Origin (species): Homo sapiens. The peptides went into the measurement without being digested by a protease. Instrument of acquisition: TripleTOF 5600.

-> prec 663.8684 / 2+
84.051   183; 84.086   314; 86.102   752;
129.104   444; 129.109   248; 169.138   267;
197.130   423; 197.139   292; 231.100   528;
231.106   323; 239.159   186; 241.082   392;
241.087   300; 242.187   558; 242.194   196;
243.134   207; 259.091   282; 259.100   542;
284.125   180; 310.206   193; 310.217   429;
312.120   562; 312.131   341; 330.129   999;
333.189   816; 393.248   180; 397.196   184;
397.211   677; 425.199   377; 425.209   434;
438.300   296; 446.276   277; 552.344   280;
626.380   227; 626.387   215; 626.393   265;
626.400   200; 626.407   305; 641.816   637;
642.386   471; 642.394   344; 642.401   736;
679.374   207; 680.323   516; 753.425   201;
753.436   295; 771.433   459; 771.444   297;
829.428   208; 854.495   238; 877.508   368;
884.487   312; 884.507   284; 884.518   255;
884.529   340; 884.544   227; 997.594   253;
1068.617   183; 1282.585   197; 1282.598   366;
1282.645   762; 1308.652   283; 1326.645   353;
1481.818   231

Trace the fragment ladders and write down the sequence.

With m/z 663.8684 and charge 2+, the precursor has a neutral mass of 1325.722 Da.

y ions in order from the C-terminus, measured from water plus a proton (19.018):
y2 333.189: +314.171 = tentatively K + W, order unknown
y3 446.276: +113.087 = L/I
y5 642.394: +196.118 = tentatively P + V, order unknown
y6 771.444: +129.050 = E
y7 884.529: +113.085 = L/I
y8 997.594: +113.065 = L/I
From the final y ion to the full peptide (MH+): 329.14 = a stretch that the mass alone does not identify

b ions in order from the N-terminus, measured from a proton (1.007):
b2 259.091: +258.084 = maybe E + E
b3 330.129: +71.038 = A

Result: <gap 258.084>ALLE<gap 196.118>L<gap 314.171>, incomplete where a mass is shown. I and L are not distinguished.

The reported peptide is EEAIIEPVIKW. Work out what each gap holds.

EE weighs 258.085, for the gap of 258.084.
PV weighs 196.121, for the gap of 196.118.
KW weighs 314.174, for the gap of 314.171.
Total: 1325.723 Da calculated, 1325.722 Da from the precursor.

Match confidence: 99%
Labelled peaks: 333.189 -> y2; 446.276 -> y3; 642.394 -> y5; 771.444 -> y6; 884.529 -> y7; 997.594 -> y8; 259.091 -> b2; 330.129 -> b3; 753.425 -> y6-H2O; 241.082 -> b2-H2O; 312.120 -> b3-H2O; 425.199 -> b4-H2O; 231.100 -> a2